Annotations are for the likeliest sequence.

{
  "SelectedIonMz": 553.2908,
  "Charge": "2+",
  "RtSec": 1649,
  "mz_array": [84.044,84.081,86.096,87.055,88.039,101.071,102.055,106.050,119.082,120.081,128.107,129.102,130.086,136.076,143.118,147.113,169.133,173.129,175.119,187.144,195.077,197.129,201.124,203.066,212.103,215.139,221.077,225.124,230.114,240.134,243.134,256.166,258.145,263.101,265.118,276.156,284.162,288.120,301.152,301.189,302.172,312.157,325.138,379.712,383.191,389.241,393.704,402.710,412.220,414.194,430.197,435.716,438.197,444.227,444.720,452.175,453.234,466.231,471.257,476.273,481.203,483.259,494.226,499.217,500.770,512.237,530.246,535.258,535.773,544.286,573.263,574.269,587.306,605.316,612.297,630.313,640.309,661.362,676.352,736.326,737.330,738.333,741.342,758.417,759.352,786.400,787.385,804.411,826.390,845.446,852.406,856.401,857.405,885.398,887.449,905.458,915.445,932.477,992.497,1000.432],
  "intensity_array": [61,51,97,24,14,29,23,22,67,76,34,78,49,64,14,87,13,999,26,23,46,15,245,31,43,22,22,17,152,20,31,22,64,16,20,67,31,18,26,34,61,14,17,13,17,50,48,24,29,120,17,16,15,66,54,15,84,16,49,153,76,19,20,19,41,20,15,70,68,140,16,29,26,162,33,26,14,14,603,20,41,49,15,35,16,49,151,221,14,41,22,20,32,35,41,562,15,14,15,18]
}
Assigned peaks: immonium E-H2O (84.044) | immonium K-NH3 (84.081) | immonium L/I (86.096) | immonium Q (101.071) | immonium E (102.055) | y1-H2O (129.102) | y1-NH3 (130.086) | y1 (147.113) | a2 (173.129) | int LT-CO (187.144) | int LT-H2O (197.129) | b2 (201.124) | int TQ-H2O (212.103) | int LT (215.139) | int LE-H2O (225.124) | int TQ (230.114) | int LE (243.134) | y2-H2O (258.145) | y2 (276.156) | b3-H2O (284.162) | int AES (288.120) | int TQA (301.152) | b3 (302.172) | y3 (389.241) | y7-H2O(2+) (393.704) | y7(2+) (402.710) | b4-H2O (412.220) | int TQAE (430.197) | y8-H2O(2+) (444.227) | y8-NH3(2+) (444.720) | y8(2+) (453.234) | y4 (476.273) | b5-H2O (483.259) | y9-H2O(2+) (500.770) | precursor-H2O(2+) (544.286) | y5-H2O (587.306) | y5 (605.316) | b6-H2O (612.297) | b6 (630.313) | y6 (676.352) | y7-H2O (786.400) | y7-NH3 (787.385) | y7 (804.411) | y8-H2O (887.449) | y8 (905.458)
Suggested sequence: SLTQAESLEK
Match probability: 0.99
Close rivals: none in contention
Modified residues: none; Matched intensity: 75%; Backbone bonds with an ion: 8 of 9; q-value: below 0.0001; From protein: adenylate kinase (KIW84_010529, A0A9D5BE43); Residues: 165-174; Taxon: Pisum sativum

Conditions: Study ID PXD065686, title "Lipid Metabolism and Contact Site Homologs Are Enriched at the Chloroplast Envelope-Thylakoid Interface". Taxonomy: Lathyrus oleraceus. The sample: material: chloroplast membrane fraction; extract: sucrose gradient membrane fraction, in-gel tryptic digest. Digestion enzyme: trypsin. These spectra were measured on Orbitrap Eclipse.